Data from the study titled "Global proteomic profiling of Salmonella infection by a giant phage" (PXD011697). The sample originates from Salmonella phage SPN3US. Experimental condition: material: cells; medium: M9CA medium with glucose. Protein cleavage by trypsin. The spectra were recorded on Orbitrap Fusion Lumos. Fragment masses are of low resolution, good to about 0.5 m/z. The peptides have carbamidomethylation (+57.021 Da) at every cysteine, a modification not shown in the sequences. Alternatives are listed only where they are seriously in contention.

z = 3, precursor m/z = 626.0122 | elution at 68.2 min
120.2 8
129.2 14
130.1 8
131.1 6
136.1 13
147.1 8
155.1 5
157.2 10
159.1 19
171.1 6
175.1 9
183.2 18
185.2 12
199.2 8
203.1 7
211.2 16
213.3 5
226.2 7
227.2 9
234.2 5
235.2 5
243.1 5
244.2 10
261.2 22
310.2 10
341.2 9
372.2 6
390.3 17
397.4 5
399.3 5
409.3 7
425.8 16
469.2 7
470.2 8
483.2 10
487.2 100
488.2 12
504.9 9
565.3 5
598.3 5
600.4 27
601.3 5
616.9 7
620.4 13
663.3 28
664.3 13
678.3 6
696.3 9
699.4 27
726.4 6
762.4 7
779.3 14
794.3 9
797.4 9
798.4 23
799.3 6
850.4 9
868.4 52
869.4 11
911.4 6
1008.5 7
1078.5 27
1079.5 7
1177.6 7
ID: KGFEYATAPLVVIPENK
Est. probability: 99%
Lower-ranked matches: none close
PTMs: none
Formula: C88H138N20O25
Calculated monoisotopic mass: 1875.0142 Da
Bonds covered: 11 of 16
From protein: Uncharacterized protein (SPN3US_0047, G5DEE0)
Observed mass: 1875.015 Da
Residues the ladder does not order: K1-A6
Peak identities:
147.1  y_1
261.2  y_2
390.3  y_3
487.2  y_4
600.4  y_5
699.4  y_6
798.4  y_7
911.4  y_8
1008.5  y_9
504.9  y_9++
696.3  b_6
797.4  b_7
399.3  b_7++
868.4  b_8
483.2  b_9++
1078.5  b_10
1177.6  b_11
129.2  y_1-H2O
243.1  y_2-H2O
372.2  y_3-H2O
469.2  y_4-H2O
470.2  y_4-NH3
678.3  b_6-H2O
779.3  b_7-H2O
850.4  b_8-H2O
425.8  b_8-H2O++
244.2  y_4++ or y_2-NH3
620.4  precursor-H2O+++
120.2  imm(F)
136.1  imm(Y)
488.2  y_4 isotope
601.3  y_5 isotope
799.3  y_7 isotope
869.4  b_8 isotope
1079.5  b_10 isotope